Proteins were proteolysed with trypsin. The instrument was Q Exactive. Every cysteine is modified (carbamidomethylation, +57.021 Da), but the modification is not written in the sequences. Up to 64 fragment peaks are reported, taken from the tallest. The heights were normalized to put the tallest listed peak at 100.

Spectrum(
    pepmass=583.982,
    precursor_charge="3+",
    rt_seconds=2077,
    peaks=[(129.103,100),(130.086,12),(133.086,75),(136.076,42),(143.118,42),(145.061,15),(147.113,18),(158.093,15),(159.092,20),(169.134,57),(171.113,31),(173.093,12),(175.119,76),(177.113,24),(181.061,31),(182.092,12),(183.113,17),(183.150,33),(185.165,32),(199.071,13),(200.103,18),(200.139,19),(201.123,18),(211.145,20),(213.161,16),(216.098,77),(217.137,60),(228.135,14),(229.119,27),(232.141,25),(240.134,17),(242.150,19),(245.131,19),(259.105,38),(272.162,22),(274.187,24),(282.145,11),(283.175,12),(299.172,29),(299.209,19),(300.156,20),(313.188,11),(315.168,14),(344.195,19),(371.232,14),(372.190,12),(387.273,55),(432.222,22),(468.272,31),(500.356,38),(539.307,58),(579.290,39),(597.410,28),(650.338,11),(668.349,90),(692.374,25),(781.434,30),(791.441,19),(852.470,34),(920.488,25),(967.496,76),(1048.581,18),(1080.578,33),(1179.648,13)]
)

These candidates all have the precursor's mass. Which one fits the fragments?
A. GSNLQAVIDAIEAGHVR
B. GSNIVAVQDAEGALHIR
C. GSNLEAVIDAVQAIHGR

Choice A (GSNLQAVIDAIEAGHVR). Ion matches (b and y): 13 for A, 4 for B and 5 for C.

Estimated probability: 99%
Assigned peaks: 175.119 (y1), 274.187 (y2), 468.272 (y4), 539.307 (y5), 668.349 (y6), 781.434 (y7), 852.470 (y8), 967.496 (y9), 1080.578 (y10), 1179.648 (y11), 145.061 (b2), 259.105 (b3), 372.190 (b4), 158.093 (y1-NH3), 650.338 (y6-H2O), 344.195 (a4), 299.172 (internal QAV), 300.156 (internal IDA), 313.188 (internal LQA)
Likely also present: SQVTGILKEVLFAEGR [z=3] - 216.098 (b2), 232.141 (y2), 315.168 (b3), 432.222 (y4), 579.290 (y5), 692.374 (y6), 791.441 (y7), 920.488 (y8), 1048.581 (y9)